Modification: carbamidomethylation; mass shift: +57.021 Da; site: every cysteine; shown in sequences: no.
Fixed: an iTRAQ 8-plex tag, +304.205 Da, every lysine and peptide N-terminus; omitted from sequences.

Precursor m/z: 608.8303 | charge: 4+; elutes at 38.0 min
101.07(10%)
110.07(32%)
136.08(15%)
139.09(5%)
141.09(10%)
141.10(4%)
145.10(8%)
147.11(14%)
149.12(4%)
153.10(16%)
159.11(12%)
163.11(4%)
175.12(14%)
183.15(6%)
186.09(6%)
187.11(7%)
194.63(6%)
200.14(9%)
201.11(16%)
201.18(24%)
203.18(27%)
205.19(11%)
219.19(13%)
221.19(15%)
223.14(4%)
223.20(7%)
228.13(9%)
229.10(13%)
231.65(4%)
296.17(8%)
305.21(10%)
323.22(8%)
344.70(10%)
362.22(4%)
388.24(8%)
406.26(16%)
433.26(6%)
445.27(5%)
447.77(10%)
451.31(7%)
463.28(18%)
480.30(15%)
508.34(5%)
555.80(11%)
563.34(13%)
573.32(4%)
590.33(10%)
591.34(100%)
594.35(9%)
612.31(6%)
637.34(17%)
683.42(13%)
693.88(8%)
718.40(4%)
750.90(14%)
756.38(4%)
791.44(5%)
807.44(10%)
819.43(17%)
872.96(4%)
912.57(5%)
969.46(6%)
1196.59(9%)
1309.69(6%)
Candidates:
1) TGQPMINLYTDRETGK, very high, 99%
Mods: only the fixed ones; Theoretical neutral mass: 2431.2991 Da; Error: -2.9 ppm; Neutral mass: 2431.292 Da
Explained peaks: 451.31 is y1; 508.34 is y2; 447.77 is y5^2; 555.80 is y7^2; 637.34 is y8^2; 693.88 is y9^2; 750.90 is y10^2; 807.44 is y11^2; 872.96 is y12^2; 406.26 is b1; 463.28 is b2; 591.34 is b3; 819.43 is b5; 445.27 is b2-H2O; 573.32 is b3-H2O; 563.34 is a3; 791.44 is a5; 101.07 is Imm-Q; 136.08 is Imm-Y; 305.21 is tag ion

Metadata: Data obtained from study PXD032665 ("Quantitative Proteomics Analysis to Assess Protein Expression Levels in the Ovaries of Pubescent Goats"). Sample: Capra hircus. Sample conditions: strain: Anhui white goat; material: ovary; itraq mix: prepubertal and pubertal ovaries. The digesting enzyme was trypsin. Data were collected on Q Exactive HF.